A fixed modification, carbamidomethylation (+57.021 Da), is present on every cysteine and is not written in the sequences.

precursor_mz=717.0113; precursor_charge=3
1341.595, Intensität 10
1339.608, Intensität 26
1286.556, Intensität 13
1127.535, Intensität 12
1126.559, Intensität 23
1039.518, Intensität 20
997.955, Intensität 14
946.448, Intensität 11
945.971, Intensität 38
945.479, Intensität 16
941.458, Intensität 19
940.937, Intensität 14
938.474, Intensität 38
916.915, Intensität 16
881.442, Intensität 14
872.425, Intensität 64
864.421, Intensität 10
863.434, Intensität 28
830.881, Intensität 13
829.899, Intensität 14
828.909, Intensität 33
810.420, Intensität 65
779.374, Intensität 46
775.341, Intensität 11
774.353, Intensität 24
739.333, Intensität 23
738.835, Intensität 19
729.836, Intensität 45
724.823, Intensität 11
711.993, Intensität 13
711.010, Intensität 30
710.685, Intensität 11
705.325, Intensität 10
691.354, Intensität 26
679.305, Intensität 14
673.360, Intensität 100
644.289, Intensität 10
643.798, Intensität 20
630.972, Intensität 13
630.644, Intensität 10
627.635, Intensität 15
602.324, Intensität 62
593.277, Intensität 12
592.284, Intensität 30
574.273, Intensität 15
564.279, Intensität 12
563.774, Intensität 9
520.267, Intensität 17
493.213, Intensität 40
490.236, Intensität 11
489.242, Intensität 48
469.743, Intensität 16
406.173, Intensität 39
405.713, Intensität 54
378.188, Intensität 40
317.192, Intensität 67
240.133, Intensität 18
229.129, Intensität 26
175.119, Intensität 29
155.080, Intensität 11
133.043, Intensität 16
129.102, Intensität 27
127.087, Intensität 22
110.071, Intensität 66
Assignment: GPNHSVVTACSTGAHAIGDAAR (near certain, 99%)
Modified residues: only the fixed ones | Molecular formula: C87H141N31O31S | Precursor mass error: -0.5 ppm | Intensity explained: 74% | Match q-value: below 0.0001 | Precursor neutral mass: 2148.012 Da
Matched peaks: 110.071 [imm H], 127.087 [a2], 133.043 [imm C(cam)], 155.080 [b2], 175.119 [y1], 229.129 [y2-NH3], 317.192 [y3], 405.713 [y8 2+], 469.743 [y10 2+], 489.242 [y5], 493.213 [b5], 520.267 [y11 2+], 563.774 [y12 2+], 564.279 [y12 2+ M+1], 574.273 [b6-H2O], 592.284 [b6], 602.324 [y6], 627.635 [y19 3+], 643.798 [y13 2+], 673.360 [y7], 691.354 [b7], 711.010 [prec-H2O 3+], 729.836 [y15 2+], 738.835 [b15 2+], 739.333 [b15 2+ M+1], 774.353 [b16 2+], 779.374 [y16 2+], 810.420 [y8], 828.909 [y17 2+], 863.434 [b9], 864.421 [y9-NH3], 872.425 [y18 2+], 916.915 [b19 2+], 938.474 [y10], 1039.518 [y11], 1126.559 [y12], 1339.608 [b14]

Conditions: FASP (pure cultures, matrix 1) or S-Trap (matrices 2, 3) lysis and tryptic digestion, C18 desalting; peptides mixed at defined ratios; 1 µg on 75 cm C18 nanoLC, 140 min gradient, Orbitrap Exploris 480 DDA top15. Cleavage enzyme: trypsin. Fragmentation was carried out by HCD, with Orbitrap Exploris 480 as the instrument.